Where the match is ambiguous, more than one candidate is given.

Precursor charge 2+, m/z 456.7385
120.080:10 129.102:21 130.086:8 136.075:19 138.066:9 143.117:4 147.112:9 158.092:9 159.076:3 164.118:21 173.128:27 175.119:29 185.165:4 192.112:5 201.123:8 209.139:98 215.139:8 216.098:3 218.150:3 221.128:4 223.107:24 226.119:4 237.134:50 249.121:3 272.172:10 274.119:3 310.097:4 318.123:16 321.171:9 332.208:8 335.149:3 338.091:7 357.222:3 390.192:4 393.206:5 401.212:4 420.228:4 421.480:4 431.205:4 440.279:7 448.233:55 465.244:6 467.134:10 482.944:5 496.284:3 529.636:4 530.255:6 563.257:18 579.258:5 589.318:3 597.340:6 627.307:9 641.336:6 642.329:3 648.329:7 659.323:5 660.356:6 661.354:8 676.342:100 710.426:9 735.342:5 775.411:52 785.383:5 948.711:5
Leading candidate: HVLDLC[+57.0215]R - almost certain
PTMs: carbamidomethylation on C6
Precursor error: -2.5 ppm
Explained intensity: 56%
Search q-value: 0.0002
Source protein: Exostosin-like 3 (EXTL3, O43909)
Residues: 78-84
Protein's organism: Homo sapiens
Precursor neutral mass: 911.462 Da
Stretches of unproven order: none
What each peak is: 676.342 is y5, 209.139 is a2, 448.233 is y3, 775.411 is y6, 237.134 is b2, 175.119 is y1, 563.257 is y4, 318.123 is y2-NH3, 158.092 is y1-NH3, 332.208 is b3-H2O, 465.244 is b4, 659.323 is y5-NH3, 431.205 is y3-NH3, 274.119 is LC[+57.0215] internal, 335.149 is y2

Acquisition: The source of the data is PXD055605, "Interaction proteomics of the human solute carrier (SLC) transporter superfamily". Sample source (organism): Homo sapiens. Doxycycline-induced (1 µg/mL, 24 h) tagged SLC in HEK 293 cells; NP-40 lysis, StrepTactin pulldown, SDS elution, SP3 trypsin/Lys-C digestion, C18 stage-tip; label-free nano-LC-MS/MS on Q Exactive with 50 cm C18 column. Conditions of this sample: strain: HEK 293 Jump In T-REx; material: cells; genotype: overexpression of strep-HA-tagged SLC15A3; treatment: doxycycline induction; dose: 1 µg/mL doxycycline; time: 24 h induction; medium: high-glucose DMEM with 10% FBS; extract: StrepTactin affinity purification. The protease used was trypsin. Mass spectrometer: Q Exactive. Fragmentation method: HCD.